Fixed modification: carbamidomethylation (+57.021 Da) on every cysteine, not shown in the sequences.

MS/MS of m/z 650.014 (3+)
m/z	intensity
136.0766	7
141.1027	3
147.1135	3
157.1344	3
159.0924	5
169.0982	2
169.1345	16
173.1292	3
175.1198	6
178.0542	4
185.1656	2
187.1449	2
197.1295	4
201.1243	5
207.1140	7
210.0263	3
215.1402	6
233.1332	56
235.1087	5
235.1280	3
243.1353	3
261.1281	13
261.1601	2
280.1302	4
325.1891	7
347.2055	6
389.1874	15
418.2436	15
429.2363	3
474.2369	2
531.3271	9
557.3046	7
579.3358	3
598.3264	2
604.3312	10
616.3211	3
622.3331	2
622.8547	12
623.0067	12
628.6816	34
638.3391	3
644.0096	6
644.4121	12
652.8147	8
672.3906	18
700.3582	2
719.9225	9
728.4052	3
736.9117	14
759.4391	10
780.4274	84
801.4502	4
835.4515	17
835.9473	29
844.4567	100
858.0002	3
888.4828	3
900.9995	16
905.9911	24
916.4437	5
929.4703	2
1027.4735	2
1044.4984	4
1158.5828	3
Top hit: M[Oxidation]LQSEVSRLEDLLAATR, probability 99%
Modifications: oxidation on M1; Theoretical neutral mass: 1947.0095 Da; Share of listed intensity explained: 74%; Measured neutral mass: 1947.020 Da; Residues the ladder does not order: A15-T16
Peak labels: {"y1": 175.1198, "b2-CH4SO": 197.1295, "internal LE-CO": 215.1402, "a2": 233.1332, "internal LE": 243.1353, "b2": 261.1281, "b3-CH4SO": 325.1891, "y3": 347.2055, "b3": 389.1874, "y4": 418.2436, "b8 2+": 474.2369, "y5": 531.3271, "y10 2+": 579.3358, "y11 2+": 622.8547, "parent-CH4SO 3+": 628.6816, "parent-H2O 3+": 644.0096, "y6": 644.4121, "b11 2+": 652.8147, "y12 2+": 672.3906, "b12-H2O 2+": 700.3582, "y13 2+": 736.9117, "y7": 759.4391, "y14 2+": 780.4274, "y15-H2O 2+": 835.4515, "y15-NH3 2+": 835.9473, "y15 2+": 844.4567, "y8": 888.4828, "y16 2+": 900.9995}

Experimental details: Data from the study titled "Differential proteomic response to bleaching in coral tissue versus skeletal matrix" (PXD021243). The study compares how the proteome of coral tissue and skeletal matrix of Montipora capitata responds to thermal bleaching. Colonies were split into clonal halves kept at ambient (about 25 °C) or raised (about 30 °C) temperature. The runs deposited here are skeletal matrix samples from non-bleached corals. The sample: organism: Montipora capitata; material: skeletal matrix; treatment: non-bleached. Proteins were digested with trypsin. Which instrument and fragmentation? Q Exactive and HCD.